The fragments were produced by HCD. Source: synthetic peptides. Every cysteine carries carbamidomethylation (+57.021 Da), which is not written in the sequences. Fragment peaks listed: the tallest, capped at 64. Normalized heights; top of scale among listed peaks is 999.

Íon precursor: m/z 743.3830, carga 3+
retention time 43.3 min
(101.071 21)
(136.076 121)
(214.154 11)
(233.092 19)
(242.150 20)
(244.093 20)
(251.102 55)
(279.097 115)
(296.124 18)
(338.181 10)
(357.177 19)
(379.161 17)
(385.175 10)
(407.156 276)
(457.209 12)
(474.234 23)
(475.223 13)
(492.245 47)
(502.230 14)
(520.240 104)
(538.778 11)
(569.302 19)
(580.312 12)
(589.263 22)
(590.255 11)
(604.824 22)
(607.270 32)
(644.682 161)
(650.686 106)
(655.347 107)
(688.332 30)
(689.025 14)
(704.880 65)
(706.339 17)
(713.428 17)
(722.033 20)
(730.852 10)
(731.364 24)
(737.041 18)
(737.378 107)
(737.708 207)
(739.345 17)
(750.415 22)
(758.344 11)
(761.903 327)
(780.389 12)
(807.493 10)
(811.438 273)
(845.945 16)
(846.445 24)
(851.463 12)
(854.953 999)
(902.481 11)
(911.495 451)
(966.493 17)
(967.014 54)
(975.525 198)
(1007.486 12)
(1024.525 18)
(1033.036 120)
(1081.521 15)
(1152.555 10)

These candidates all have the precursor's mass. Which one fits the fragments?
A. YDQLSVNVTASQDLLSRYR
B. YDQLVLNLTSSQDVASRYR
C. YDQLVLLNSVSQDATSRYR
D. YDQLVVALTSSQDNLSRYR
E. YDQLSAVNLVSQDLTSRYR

Best fit: A
Matched b and y fragment ions: 16 for A, 10 for B, 8 for C, 9 for D and 10 for E.

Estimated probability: 99%
Annotation: 101.07 is imm Q, 136.08 is imm Y, 214.15 is internal QL-CO, 242.15 is internal QL, 244.09 is internal DQ, 251.10 is a2, 279.10 is b2, 338.18 is y2, 357.18 is internal DQL, 379.16 is a3, 407.16 is b3, 492.25 is a4, 502.23 is b4-H2O, 520.24 is b4, 569.30 is y9++, 589.26 is b5-H2O, 604.82 is y10++, 607.27 is b5, 650.69 is y17+++, 655.35 is y11++, 688.33 is b6-H2O, 689.03 is y18+++, 704.88 is y12++, 706.34 is b6, 737.38 is prec-H2O+++, 737.71 is prec-NH3+++, 761.90 is y13++, 811.44 is y14++, 845.95 is y15-H2O++, 846.45 is y15-NH3++, 854.95 is y15++, 902.48 is y16-H2O++, 911.50 is y16++, 967.01 is y17-NH3++, 975.53 is y17++, 1024.53 is y18-NH3++, 1033.04 is y18++